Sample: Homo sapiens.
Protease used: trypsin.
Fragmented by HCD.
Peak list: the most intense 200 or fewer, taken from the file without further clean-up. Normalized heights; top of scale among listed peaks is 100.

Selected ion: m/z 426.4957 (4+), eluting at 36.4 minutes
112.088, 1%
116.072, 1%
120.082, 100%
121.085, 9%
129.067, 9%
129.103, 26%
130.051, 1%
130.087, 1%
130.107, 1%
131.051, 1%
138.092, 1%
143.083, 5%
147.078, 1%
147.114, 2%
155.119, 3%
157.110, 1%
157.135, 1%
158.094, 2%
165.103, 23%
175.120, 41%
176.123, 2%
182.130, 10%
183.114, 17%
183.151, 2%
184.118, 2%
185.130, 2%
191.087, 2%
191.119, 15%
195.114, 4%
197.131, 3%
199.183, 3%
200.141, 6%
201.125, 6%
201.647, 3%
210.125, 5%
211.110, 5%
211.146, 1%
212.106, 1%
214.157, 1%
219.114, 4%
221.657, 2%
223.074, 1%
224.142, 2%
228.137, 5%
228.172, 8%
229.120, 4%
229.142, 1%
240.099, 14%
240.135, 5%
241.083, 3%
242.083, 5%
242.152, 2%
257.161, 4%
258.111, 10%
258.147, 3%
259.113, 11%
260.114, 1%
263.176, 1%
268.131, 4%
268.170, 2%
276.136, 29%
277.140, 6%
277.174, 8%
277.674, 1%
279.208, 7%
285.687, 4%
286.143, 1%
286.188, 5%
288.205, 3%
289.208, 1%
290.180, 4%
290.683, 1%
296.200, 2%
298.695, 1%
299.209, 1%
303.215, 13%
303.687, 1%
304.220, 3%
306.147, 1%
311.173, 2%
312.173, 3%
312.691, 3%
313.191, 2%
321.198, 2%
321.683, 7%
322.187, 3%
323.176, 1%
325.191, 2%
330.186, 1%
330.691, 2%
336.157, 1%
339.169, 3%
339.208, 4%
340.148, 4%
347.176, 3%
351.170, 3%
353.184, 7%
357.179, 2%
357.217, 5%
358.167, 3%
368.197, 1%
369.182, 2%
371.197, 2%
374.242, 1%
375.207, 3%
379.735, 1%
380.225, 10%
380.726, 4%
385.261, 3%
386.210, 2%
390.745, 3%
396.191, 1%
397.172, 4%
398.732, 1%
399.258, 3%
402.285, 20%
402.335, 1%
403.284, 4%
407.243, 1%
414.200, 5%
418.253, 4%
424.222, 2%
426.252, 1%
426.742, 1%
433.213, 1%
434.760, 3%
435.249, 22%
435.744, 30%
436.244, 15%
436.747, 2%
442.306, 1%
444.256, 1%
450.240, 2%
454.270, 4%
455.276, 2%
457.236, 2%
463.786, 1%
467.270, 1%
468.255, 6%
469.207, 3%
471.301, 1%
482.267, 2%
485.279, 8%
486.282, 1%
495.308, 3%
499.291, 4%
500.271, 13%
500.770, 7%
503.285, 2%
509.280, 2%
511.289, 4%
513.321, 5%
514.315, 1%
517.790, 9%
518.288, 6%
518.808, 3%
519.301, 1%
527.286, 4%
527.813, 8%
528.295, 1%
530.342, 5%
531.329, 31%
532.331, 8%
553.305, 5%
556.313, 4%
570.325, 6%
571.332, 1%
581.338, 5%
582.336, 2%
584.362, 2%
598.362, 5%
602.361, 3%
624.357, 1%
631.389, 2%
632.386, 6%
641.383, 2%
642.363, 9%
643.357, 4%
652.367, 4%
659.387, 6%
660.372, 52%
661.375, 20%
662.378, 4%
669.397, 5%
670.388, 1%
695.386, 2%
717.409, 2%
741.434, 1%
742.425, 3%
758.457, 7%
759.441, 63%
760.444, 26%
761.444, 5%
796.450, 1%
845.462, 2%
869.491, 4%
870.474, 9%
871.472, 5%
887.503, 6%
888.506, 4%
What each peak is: y1 = 175.120 | y2 = 303.215 | y3 = 402.285 | y3++ = 201.647 | y4 = 531.329 | y5 = 660.372 | y5++ = 330.691 | y6 = 759.441 | y6++ = 380.225 | y7 = 887.503 | y7++ = 444.256 | y8++ = 517.790 | y9++ = 553.305 | b2 = 228.172 | b3 = 357.217 | b4 = 485.279 | b5 = 598.362 | b6 = 669.397 | y1-H2O = 157.110 | y1-NH3 = 158.094 | y2-NH3 = 286.188 | y3-NH3 = 385.261 | y4-H2O = 513.321 | y5-H2O = 642.363 | y5-H2O++ = 321.683 | y6-H2O = 741.434 | y7-H2O = 869.491 | y7-NH3 = 870.474 | y7-H2O++ = 435.249 | y7-NH3++ = 435.744 | y8-NH3++ = 509.280 | b2-NH3 = 211.146 | b3-H2O = 339.208 | b4-H2O = 467.270 | b5-NH3 = 581.338 | b6-NH3 = 652.367 | LA-CO internal = 157.135 | LA internal = 185.130 | AF-CO internal = 191.119 | QV-CO internal = 200.141 | VE-CO internal = 201.125 | VE-H2O internal = 211.110 | QL-CO internal = 214.157 | AF internal = 219.114 | QV internal = 228.137 | VE internal = 229.120 | EQ-H2O internal = 240.099 | KE-H2O internal = 240.135 | QL internal = 242.152 | EQ internal = 258.111 | KE internal = 258.147 | FQ internal = 276.136 | QLA internal = 313.191 | QVE-H2O internal = 339.169 | AFQ internal = 347.176 | EQL-H2O internal = 353.184 | QVE internal = 357.179 | EQL internal = 371.197 | FQV internal = 375.207 | VEQ(deam)V internal = 457.236 | KEQL internal = 499.291 | immonium R-NH3 = 112.088 | immonium F = 120.082 | immonium F iso1 = 121.085 | y1 iso1 = 176.123 | QV internal iso1 = 229.142 | FQ internal iso1 = 277.140 | y2 iso1 = 304.220 | y5-H2O++ iso1 = 322.187 | y6++ iso1 = 380.726 | y3 iso1 = 403.284 | y7-NH3++ iso1 = 436.244 | y7-NH3++ iso2 = 436.747 | b4 iso1 = 486.282 | y8++ iso1 = 518.288 | y4 iso1 = 532.331 | b5-NH3 iso1 = 582.336 | y5 iso1 = 661.375 | y5 iso2 = 662.378 | y6 iso1 = 760.444 | y6 iso2 = 761.444 | y7-NH3 iso1 = 871.472 | y7 iso1 = 888.506
Best candidate: VKEQLAFQVEQ(deam)VKR, 99%
Modifications: deamidation on Q11
Elemental formula: C76H127N21O23
Monoisotopic mass: 1701.9414 Da
Precursor error: +7.2 ppm
Bonds covered: 12 of 13
From protein: Huntingtin-interacting protein 1-related protein (HIP1R, O75146)
Protein positions: 488-501
Precursor neutral mass: 1701.954 Da
Order not shown by the fragments: V1-K2